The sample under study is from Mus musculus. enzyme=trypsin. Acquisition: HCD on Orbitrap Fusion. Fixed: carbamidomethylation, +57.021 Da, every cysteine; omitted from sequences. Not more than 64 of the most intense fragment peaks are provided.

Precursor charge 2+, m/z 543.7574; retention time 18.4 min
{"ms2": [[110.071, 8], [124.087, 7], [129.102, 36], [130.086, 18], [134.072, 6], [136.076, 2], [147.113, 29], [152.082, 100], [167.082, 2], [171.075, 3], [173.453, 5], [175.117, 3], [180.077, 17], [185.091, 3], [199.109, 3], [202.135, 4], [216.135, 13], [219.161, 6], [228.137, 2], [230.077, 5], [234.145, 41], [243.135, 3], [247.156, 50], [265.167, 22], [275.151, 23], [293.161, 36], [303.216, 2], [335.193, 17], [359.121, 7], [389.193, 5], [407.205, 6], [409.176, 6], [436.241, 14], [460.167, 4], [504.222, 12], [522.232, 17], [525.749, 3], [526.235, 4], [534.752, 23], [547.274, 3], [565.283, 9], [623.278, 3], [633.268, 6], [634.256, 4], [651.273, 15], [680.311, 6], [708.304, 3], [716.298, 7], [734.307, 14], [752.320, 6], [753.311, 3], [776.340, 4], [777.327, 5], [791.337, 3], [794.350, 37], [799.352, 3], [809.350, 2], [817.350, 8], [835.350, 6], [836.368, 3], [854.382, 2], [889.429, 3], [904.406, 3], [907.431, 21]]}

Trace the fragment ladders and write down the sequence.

Since the precursor at m/z 543.7574 has charge 2+, its neutral mass is 1085.500 Da.

Starting from water plus a proton (19.018), the y series reads from the C-terminus:
y1 147.113: +128.095 = K
y2 234.145: +87.032 = S
y3 335.193: +101.048 = T
y4 436.241: +101.048 = T
y5 565.283: +129.042 = E
y6 680.311: +115.028 = D
y7 794.350: +114.039 = N
y8 907.431: +113.081 = L/I
The last y ion falls 179.08 short of MH+, which corresponds to H with the terminal +42.01

b ions, from the N-terminus, starting at a proton (1.007):
b1 180.077: +179.070 = H with the terminal +42.01
b2 293.161: +113.084 = L/I
b3 407.205: +114.044 = N
b4 522.232: +115.027 = D
b5 651.273: +129.041 = E
b6 752.320: +101.047 = T
Remainder from the last b ion to MH+ minus water: 316.18 = a stretch that the mass alone does not identify

The sequence assigned to this spectrum is [Acetyl]-HLNDETTSK, and its computed mass is 1085.499 Da. The ladders do not distinguish L from I.

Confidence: 0.85
Matched peaks: imm H at 110.071; y1-H2O+ at 129.102; y1-NH3+ at 130.086; y1+ at 147.113; a1+ at 152.082; b1+ at 180.077; y2-H2O+ at 216.135; internal LN at 228.137; internal ND at 230.077; y2+ at 234.145; a2+ at 265.167; b2-H2O+ at 275.151; b2+ at 293.161; y3+ at 335.193; internal NDE at 359.121; b3-H2O+ at 389.193; b3+ at 407.205; y4+ at 436.241; internal NDET at 460.167; b4-H2O+ at 504.222; b4+ at 522.232; p-H2O++ at 534.752; y5-H2O+ at 547.274; y5+ at 565.283; a5+ at 623.278; b5-H2O+ at 633.268; b5+ at 651.273; y6+ at 680.311; b6-H2O+ at 734.307; b6+ at 752.320; y7-H2O+ at 776.340; y7-NH3+ at 777.327; y7+ at 794.350; y8-H2O+ at 889.429; y8+ at 907.431